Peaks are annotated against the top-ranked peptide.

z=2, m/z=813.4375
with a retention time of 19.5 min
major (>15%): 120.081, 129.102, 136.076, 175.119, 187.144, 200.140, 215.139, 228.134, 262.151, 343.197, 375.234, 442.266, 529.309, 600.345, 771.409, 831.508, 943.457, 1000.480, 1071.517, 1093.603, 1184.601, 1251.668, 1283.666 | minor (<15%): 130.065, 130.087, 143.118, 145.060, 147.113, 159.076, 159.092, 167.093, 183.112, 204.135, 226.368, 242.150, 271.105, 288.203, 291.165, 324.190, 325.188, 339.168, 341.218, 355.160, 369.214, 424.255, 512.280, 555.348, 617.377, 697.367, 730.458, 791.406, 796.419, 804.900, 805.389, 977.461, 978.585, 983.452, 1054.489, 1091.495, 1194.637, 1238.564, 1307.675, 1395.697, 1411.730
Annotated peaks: 175.119: y1, 288.203: y2, 375.234: y3, 529.309: y5, 600.345: y6, 771.409: y8, 943.457: y9, 1000.480: y10, 1071.517: y11, 1184.601: y12, 1283.666: y13, 1411.730: y14, 215.139: b2, 343.197: b3, 442.266: b4, 555.348: b5, 512.280: y5-NH3, 697.367: y7-NH3, 983.452: y10-NH3, 1054.489: y11-NH3, 325.188: b3-H2O, 424.255: b4-H2O, 187.144: a2, 145.060: int(GS), 200.140: int(QV-CO), 228.134: int(QV), 242.150: int(IQ), 341.218: int(IQV)
Potential peptides:
1) TIQVLAGD[Carbamidomethyl]GNAPGSIR [0.75]
2) none of these [0.25]
Observed mass: 1624.860 Da

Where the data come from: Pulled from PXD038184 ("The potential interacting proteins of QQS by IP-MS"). Biological source: Arabidopsis thaliana. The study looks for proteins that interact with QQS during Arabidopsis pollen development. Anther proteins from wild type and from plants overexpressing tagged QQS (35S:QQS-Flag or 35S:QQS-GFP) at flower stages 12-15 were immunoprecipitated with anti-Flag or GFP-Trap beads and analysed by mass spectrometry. Sample details: material: anthers; time: flower stage 12-15; extract: immunoprecipitate. Peptides were generated by digestion with trypsin. Data were collected with HCD fragmentation on LTQ.